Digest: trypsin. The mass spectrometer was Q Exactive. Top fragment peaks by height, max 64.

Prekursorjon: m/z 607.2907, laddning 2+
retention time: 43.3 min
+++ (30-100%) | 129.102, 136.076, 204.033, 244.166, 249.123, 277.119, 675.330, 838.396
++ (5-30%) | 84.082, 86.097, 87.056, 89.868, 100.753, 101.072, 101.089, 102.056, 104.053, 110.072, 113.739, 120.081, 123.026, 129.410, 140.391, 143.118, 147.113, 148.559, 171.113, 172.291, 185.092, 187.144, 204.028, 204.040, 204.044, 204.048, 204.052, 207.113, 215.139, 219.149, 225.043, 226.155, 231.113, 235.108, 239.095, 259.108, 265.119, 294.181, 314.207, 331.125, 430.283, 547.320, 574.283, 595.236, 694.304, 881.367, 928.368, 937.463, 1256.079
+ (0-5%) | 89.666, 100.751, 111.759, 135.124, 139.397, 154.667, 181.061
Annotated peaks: 147.113: y1 +K, 244.166: y2 +P, 574.283: y5 +SQD, 675.330: y6 +T, 838.396: y7 +Y, 937.463: y8 +V, 277.119: b2 +EF, 129.102: y1-H2O, 226.155: y2-H2O, 259.108: b2-H2O, 102.056: a1, 249.123: a2, 265.119: int. YT, 331.125: int. SQD, 84.082: K-NH3 immonium, 101.072: Q immonium, 120.081: F immonium, 136.076: Y immonium
Proposed sequence: EFVYTSQDPK (confidence 0.99)
PTMs: none
Precursor mass error: +0.5 ppm
Backbone bonds with an ion: 6 of 9
Precursor neutral mass: 1212.567 Da
Order not shown by the fragments: E1-F2, S6-D8